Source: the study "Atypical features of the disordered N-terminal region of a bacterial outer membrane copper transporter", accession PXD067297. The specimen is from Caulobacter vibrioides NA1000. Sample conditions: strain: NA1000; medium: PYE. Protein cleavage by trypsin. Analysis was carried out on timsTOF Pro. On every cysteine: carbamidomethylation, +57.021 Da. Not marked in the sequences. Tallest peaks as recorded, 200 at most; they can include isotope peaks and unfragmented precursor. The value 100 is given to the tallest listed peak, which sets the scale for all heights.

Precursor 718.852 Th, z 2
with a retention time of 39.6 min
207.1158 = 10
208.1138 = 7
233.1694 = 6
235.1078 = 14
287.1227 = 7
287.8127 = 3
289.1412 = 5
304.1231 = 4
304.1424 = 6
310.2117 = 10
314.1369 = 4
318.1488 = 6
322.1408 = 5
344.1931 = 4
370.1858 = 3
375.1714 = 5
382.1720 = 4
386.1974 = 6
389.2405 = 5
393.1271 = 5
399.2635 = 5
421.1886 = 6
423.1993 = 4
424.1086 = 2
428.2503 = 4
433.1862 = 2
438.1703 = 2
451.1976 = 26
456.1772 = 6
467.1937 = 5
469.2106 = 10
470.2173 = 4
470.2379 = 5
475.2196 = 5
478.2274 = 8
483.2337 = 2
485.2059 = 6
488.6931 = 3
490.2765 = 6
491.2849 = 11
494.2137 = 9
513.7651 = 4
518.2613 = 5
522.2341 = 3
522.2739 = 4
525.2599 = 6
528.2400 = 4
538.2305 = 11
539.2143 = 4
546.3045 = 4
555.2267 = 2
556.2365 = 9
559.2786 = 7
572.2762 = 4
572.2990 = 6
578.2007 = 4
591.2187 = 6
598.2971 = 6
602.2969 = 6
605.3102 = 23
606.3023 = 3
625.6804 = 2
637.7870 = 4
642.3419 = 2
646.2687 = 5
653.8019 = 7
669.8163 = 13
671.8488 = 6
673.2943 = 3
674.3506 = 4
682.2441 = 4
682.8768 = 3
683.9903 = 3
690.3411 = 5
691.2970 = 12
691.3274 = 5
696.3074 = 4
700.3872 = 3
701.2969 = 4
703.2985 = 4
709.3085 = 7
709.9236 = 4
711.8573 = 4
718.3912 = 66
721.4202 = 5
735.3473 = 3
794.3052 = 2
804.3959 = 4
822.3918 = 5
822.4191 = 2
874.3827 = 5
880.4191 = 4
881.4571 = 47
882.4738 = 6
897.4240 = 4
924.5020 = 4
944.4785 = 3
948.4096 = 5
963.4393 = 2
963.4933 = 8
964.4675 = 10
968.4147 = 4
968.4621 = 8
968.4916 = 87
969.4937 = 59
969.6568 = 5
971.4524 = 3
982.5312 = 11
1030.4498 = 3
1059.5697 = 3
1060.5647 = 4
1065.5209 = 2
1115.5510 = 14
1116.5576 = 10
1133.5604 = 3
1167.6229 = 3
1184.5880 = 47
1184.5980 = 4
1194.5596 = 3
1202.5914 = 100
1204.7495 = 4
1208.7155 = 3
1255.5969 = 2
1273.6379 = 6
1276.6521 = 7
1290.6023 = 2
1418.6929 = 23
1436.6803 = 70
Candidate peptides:
1. YASFSYIDTELK, probability 0.99
PTMs: none; Chemical formula: C67H97N13O22; Theoretical neutral mass: 1435.6871 Da; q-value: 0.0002; Organism: Caulobacter vibrioides; Neutral mass: 1435.689 Da
Peak labels: y(3) = 389.2405, y(4) = 490.2765, y(5) = 605.3102, y(7) = 881.4571, y(8) = 968.4916, y(9) = 1115.5510, y(10) = 1202.5914, y(11) = 1273.6379, b(2) = 235.1078, b(3) = 322.1408, b(4) = 469.2106, b(5) = 556.2365, b(11) = 1290.6023, y(6)-H2O = 700.3872, y(10)-H2O = 1184.5880, y(11)-H2O = 1255.5969, b(3)-H2O = 304.1231, b(4)-H2O = 451.1976, b(5)-H2O = 538.2305, b(6)-H2O = 701.2969, b(9)-H2O = 1030.4498, a(2) = 207.1158, int. SFSY = 485.2059, b(4) isotope = 470.2173, y(8) isotope = 969.4937, y(9) isotope = 1116.5576